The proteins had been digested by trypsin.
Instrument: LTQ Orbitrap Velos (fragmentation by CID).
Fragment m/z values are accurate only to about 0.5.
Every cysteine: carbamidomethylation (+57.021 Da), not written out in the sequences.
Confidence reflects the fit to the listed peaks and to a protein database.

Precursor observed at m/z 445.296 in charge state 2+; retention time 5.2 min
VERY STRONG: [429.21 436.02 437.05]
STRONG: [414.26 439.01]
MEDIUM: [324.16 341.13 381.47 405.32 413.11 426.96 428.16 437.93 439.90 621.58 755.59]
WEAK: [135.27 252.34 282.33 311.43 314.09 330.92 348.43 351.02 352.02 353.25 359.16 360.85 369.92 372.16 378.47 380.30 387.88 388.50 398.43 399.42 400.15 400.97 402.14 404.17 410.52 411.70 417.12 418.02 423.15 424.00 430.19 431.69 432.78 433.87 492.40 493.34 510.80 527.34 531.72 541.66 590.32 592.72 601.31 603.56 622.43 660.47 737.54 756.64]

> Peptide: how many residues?
Its length is 7 residues.

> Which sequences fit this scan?
- K(+6)K(+6)EPIEK(+6) (95%)

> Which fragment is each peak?
- y1-H2O, 135.27
- b2-NH3, 252.34
- y2, 282.33
- b3-H2O, 380.30
- b3-NH3, 381.47
- parent-H2O++, 436.02
- y4, 492.40
- y4 isotope, 493.34
- y5, 621.58
- y5 isotope, 622.43
- y6, 755.59
- y6 isotope, 756.64

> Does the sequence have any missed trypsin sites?
Missed cleavages: none.

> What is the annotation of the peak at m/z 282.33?
At m/z 282.33 the ion is y2, which denotes the last 2 residues (EK), charge 1+.

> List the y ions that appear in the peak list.
y2, y4, y5 and y6.